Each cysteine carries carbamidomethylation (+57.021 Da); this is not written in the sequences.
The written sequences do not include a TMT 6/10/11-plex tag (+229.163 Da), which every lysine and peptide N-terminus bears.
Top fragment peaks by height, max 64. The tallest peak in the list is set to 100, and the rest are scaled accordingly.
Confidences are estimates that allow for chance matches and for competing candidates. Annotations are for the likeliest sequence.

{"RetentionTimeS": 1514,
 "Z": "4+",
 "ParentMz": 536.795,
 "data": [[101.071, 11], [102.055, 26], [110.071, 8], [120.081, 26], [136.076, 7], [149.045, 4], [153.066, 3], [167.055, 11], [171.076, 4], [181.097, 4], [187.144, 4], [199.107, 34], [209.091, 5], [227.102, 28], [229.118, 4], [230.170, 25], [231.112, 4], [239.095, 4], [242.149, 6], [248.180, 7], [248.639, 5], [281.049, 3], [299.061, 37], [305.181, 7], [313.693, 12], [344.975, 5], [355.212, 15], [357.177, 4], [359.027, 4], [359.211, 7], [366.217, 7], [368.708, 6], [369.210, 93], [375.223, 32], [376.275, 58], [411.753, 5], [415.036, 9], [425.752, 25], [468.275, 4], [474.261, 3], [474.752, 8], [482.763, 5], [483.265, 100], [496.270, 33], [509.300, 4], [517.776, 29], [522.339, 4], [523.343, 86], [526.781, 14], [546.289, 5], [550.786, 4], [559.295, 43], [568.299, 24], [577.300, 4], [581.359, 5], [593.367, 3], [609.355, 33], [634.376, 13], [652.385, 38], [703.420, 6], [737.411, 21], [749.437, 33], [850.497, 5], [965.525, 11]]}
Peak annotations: y1 +K = 376.275 | y2 +F = 523.343 | y3 +E = 652.385 | y4 +P = 749.437 | y4^2+ = 375.223 | b1 +E = 359.211 | b2 +H = 496.270 | b2^2+ = 248.639 | b3 +L = 609.355 | b3^2+ = 305.181 | b4 +Q = 737.411 | b4^2+ = 369.210 | b5 +L = 850.497 | b5^2+ = 425.752 | b6 +D = 965.525 | b6^2+ = 483.265 | b7^2+ +S = 526.781 | b8^2+ +T = 577.300 | y3-18 = 634.376 | y4-18^2+ = 366.217 | b6-18^2+ = 474.261 | b6-17^2+ = 474.752 | b7-18^2+ = 517.776 | b8-18^2+ = 568.299 | a2 = 468.275 | a3 = 581.359 | internal-EP-28 = 199.107 | internal-EP-18 = 209.091 | internal-EP = 227.102 | internal-LD = 229.118 | internal-LQ = 242.149 | internal-QLD = 357.177 | immonium Q = 101.071 | immonium E = 102.055 | immonium H = 110.071 | immonium F = 120.081 | tag ion = 230.170
ID: EHLQLDSTLEPEFK, near certain
Modified residues: only the fixed ones | Elemental formula: C91[13C]8H156N20[15N]2O30 | Intensity explained: 80% | Bonds covered: 12 of 13 | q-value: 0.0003 | From protein: Xaa-Pro aminopeptidase 1 (XPNPEP1, A0A8V0ZD89) | Location: 249-262 | Organism: Gallus gallus

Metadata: Sample: Gallus gallus. Experimental condition: strain: specific-pathogen-free chicken; material: bursa of Fabricius; fraction: 5. Digestion enzyme: trypsin. Spectra were recorded on Q Exactive Plus using HCD fragmentation.